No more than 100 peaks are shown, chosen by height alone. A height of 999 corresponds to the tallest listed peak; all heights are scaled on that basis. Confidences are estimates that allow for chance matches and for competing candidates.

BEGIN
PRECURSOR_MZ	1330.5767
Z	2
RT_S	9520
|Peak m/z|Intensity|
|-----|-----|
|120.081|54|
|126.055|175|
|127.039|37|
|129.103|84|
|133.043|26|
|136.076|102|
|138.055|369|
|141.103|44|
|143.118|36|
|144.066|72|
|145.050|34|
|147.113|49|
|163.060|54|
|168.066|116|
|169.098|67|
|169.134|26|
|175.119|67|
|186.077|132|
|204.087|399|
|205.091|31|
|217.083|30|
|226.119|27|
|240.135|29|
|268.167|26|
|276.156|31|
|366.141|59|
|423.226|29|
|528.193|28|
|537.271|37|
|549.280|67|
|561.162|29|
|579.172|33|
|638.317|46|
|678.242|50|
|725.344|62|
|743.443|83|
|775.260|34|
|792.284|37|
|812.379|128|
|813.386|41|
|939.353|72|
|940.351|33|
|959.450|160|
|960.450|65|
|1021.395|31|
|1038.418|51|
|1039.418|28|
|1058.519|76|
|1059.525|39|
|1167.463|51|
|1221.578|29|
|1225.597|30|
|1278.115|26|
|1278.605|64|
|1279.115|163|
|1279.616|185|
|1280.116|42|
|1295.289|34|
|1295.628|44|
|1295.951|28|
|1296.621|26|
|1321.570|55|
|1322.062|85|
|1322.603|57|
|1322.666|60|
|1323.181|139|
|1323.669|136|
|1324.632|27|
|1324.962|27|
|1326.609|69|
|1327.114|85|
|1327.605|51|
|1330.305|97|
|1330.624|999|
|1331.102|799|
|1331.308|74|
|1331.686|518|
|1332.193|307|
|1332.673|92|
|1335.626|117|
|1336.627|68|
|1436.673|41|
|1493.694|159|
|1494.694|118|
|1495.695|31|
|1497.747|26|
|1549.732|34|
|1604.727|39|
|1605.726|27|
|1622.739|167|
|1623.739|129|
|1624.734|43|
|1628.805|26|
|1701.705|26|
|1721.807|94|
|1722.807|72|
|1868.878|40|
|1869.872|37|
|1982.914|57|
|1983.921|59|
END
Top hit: TDDSC[+57.0215]VNFVEGTGGYVFSSTNFEK (firm, 99%)
Elemental formula: C115H166N28O43S
Calculated mass: 2659.1384 Da
Mass error: +0.2 ppm
Matched intensity: 33%
Backbone bonds with an ion: 20 of 23
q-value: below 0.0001
Order not fixed by the main ion series: T1-D2, D3-C5
Peak labels: 1622.739: y(15) | 959.450: y(8) | 1493.694: y(14) | 1623.739: y(15) M+1 | 812.379: y(7) | 1494.694: y(14) M+1 | 1335.626: y(12) | 136.076: imm. Y | 1721.807: y(16) | 1322.062: p-H2O^2 M+1 | 129.103: y(1)-H2O | 1058.519: y(9) | 939.353: b(8) | 1722.807: y(16) M+1 | 1336.627: y(12) M+1 | 960.450: y(8) M+1 | 1278.605: y(11) | 725.344: y(6) | 1983.921: y(18) M+1 | 1982.914: y(18) | 1321.570: p-H2O^2 | 120.081: imm. F | 1038.418: b(9) | 1167.463: b(10) | 678.242: b(6) | 147.113: y(1) | 638.317: y(5) | 1624.734: y(15) M+2 | 813.386: y(7) M+1 | 1436.673: y(13) | 1868.878: y(17) | 1059.525: y(9) M+1 | 1604.727: y(15)-H2O | 537.271: y(4) | 792.284: b(7) | 1869.872: y(17) M+1 | 775.260: b(7)-NH3 | 579.172: b(5) | 940.351: b(8) M+1 | 1021.395: b(9)-NH3 | 1495.695: y(14) M+2 | 276.156: y(2) | 217.083: b(2) | 561.162: b(5)-H2O | 1221.578: y(10) | 423.226: y(3) | 1039.418: b(9) M+1 | 1605.726: y(15)-H2O M+1 | 133.043: imm. C(cam) | 1701.705: b(16)

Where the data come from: The specimen is from Bombyx mori. The sample: extract: HILIC glycopeptide enrichment, trypsin in-solution digest. Peptides were produced with trypsin as the protease. Precursors were fragmented using HCD; instrument: Q Exactive HF.